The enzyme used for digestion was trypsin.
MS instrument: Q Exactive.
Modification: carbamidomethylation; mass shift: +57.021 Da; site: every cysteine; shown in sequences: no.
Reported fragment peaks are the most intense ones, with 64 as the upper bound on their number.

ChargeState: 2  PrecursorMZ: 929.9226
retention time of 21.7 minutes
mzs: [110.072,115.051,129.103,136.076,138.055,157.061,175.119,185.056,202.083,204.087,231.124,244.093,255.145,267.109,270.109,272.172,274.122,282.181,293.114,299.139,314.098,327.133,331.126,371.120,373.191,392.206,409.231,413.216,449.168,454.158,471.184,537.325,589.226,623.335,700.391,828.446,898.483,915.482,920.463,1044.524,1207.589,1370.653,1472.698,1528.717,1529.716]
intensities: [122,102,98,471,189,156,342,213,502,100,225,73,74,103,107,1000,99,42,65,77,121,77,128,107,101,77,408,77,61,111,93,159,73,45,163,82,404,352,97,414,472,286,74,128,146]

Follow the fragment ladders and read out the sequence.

From precursor m/z 929.9226 and charge 2+, the neutral mass comes to 1857.831 Da.

y ladder (C-terminus first), start = water + proton (19.018):
y1 175.119: +156.101 = R
y2 272.172: +97.053 = P
y3 409.231: +137.059 = H
y4 537.325: +128.094 = K
y5 700.391: +163.066 = Y
y6 828.446: +128.055 = Q
y7 915.482: +87.036 = S
y8 1044.524: +129.042 = E
y9 1207.589: +163.065 = Y
y10 1370.653: +163.064 = Y
y12 1528.717: +158.064 = a gap (could be A + S, or G + T, in either order)
From: last y ion; to: whole peptide (MH+); difference: 330.12 = an unread stretch

Reading the b ions from the N-terminus, with a proton (1.007) as the start:
b2 202.083: +201.076 = a gap (could be N + S, in either order)
b3 331.126: +129.043 = E

These singly charged ions give only part of the sequence: [201.076 Da]E[158.064 Da]YYESQYKHPR.

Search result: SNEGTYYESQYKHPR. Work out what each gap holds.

SN accounts for the 201.076 gap (calc. 201.075).
GT accounts for the 158.064 gap (calc. 158.069).
Calculated mass 1857.828 Da; observed 1857.831 Da.

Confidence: 99%
Explained peaks: imm(H) (110.072) | imm(Y) (136.076) | y1+ (175.119) | b2-NH3+ (185.056) | b2+ (202.083) | int NE (244.093) | y2-NH3+ (255.145) | y2+ (272.172) | int YE (293.114) | int YY-CO (299.139) | b3-NH3+ (314.098) | int YY (327.133) | b3+ (331.126) | b4-NH3+ (371.120) | y3-NH3+ (392.206) | y3+ (409.231) | b5-H2O+ (471.184) | y4+ (537.325) | y5+ (700.391) | y6+ (828.446) | y7+ (915.482) | y8+ (1044.524) | y9+ (1207.589) | y10+ (1370.653) | y12+ (1528.717) | y12+ 13C (1529.716)